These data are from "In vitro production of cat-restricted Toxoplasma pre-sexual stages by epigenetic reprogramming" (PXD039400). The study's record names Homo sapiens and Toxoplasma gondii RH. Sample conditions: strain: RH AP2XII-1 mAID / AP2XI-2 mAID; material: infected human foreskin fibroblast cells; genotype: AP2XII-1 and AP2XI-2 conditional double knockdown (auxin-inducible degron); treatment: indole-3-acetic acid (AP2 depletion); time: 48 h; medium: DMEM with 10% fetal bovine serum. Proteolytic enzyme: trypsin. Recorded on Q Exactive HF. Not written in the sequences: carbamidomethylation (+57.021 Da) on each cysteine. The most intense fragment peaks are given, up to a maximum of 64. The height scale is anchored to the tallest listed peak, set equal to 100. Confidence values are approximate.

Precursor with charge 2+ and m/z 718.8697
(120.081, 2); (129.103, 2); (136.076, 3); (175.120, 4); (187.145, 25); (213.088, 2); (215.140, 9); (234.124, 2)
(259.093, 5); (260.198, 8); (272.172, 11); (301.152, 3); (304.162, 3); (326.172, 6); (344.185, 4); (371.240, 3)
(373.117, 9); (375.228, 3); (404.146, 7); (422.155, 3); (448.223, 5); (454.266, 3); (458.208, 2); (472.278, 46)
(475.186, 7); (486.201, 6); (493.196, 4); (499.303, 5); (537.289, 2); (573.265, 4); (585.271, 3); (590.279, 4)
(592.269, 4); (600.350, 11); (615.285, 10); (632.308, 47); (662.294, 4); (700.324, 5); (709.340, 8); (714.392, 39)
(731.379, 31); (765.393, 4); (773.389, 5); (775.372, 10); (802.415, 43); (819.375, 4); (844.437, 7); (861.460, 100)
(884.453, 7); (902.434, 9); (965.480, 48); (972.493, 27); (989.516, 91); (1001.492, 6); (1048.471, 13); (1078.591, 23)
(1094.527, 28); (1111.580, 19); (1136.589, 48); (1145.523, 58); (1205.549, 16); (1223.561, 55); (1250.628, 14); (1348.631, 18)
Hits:
- VSNFQFNTQVPR, confident, 99%
Formula: C64H97N19O19; Theoretical neutral mass: 1435.7208 Da; Precursor mass error: +2.8 ppm; Cleavages seen: 10 of 11; Source protein: Fusaric acid resistance-like protein (BN1205_032610, V4Z9B7); Position in protein: 1141-1152
Identified fragments:
120.081  F immonium
175.120  y1
272.172  y2
301.152  b3
371.240  y3
448.223  b4
499.303  y4
600.350  y5
714.392  y6
819.375  b7-H2O
844.437  y7-NH3
861.460  y7
972.493  y8-NH3
989.516  y8
1048.471  b9-H2O
1136.589  y9
1250.628  y10